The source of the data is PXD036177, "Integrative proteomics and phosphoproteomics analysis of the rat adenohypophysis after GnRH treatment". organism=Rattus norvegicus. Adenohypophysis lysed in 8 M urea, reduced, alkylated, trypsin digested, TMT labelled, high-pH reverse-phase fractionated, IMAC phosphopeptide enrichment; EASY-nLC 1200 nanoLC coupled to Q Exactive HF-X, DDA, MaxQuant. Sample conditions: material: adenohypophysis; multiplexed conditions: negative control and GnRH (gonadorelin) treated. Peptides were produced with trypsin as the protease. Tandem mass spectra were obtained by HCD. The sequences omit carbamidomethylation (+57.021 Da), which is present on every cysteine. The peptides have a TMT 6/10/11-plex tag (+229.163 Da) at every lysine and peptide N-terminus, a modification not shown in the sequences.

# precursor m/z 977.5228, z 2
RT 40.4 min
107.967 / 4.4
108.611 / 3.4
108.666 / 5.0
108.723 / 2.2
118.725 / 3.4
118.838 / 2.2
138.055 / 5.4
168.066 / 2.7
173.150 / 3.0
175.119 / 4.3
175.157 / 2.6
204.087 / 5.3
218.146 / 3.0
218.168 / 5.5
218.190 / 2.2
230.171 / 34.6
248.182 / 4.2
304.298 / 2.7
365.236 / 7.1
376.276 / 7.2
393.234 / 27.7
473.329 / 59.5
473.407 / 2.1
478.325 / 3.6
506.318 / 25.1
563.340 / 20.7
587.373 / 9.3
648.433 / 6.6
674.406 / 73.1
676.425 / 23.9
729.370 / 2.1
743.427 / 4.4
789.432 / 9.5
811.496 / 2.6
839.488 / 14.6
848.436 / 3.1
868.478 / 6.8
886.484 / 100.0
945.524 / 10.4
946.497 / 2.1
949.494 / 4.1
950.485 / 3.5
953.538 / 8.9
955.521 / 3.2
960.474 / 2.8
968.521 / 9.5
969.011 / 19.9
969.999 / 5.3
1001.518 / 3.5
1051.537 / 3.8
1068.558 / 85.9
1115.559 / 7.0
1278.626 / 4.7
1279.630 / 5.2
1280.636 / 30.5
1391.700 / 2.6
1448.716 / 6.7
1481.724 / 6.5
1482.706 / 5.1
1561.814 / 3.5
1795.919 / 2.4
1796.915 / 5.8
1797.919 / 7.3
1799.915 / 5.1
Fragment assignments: 376.28 -> y1, 473.33 -> y2, 587.37 -> y3, 674.41 -> y4, 789.43 -> y5, 886.48 -> y6, 1001.52 -> y7, 1115.56 -> y8, 1278.63 -> y9, 1391.70 -> y10, 1448.72 -> y11, 1561.81 -> y12, 393.23 -> b1, 506.32 -> b2, 563.34 -> b3, 676.43 -> b4, 839.49 -> b5, 953.54 -> b6, 1068.56 -> b7, 1280.64 -> b9, 1481.72 -> b11, 868.48 -> y6-H2O, 1051.54 -> b7-NH3, 365.24 -> a1, 478.33 -> a2, 648.43 -> a4, 811.50 -> a5, 968.52 -> precursor-H2O^2, 969.01 -> precursor-NH3^2, 230.17 -> whole tag, 1279.63 -> y9 M+1
Sequence: YLGLYNDPN(deam)SNPK
ID confidence: 0.99
Monoisotopic mass: 1953.0249 Da
Precursor mass error: +3.1 ppm
Explained intensity: 83%
Bond coverage: 12 of 12
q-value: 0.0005
Observed mass: 1953.031 Da